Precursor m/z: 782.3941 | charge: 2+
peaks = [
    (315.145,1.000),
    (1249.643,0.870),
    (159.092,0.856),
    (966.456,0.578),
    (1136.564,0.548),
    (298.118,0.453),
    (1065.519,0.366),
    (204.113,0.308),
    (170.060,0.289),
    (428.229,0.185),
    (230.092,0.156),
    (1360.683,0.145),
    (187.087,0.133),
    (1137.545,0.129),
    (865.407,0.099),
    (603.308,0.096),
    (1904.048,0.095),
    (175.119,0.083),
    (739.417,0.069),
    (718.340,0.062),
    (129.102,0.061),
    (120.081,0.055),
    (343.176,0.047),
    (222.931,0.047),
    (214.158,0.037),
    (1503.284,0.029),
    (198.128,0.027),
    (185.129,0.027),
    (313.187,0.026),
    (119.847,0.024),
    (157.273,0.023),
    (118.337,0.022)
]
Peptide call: WQIAVTFDELGER, probability 0.99
Modifications: none
Monoisotopic mass: 1562.7729 Da
Precursor mass error: +0.5 ppm
Intensity explained: 79%
Backbone bonds with an ion: 8 of 12
From protein: Putative polyketide cyclase/dehydrase (NVIE_027600, A0A060HUD3)
Location: 92-104
Protein's organism: Nitrososphaera viennensis
Neutral mass: 1562.774 Da
Order taken from the database: W1-Q2, E9-E12
Fragment ions: Imm-F at 120.081 | Imm-W at 159.092 | y1 at 175.119 | internal-IA at 185.129 | b2-NH3 at 298.118 | internal-QIA at 313.187 | b2 at 315.145 | y3-H2O at 343.176 | b3 at 428.229 | y5 at 603.308 | y6 at 718.340 | y7 at 865.407 | y8 at 966.456 | y9 at 1065.519 | y10 at 1136.564 | y11 at 1249.643 | y12-NH3 at 1360.683

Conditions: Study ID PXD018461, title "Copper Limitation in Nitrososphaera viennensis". Species sampled: Nitrososphaera viennensis EN76. The sample: strain: EN76; material: cells; treatment: copper limitation (TETA chelator); time: 13 days; extract: TRIzol protein extract. Cleavage enzyme: trypsin. Acquisition was done on Q Exactive Plus. Fragments with a clear isotope pattern were recalculated as singly charged ions.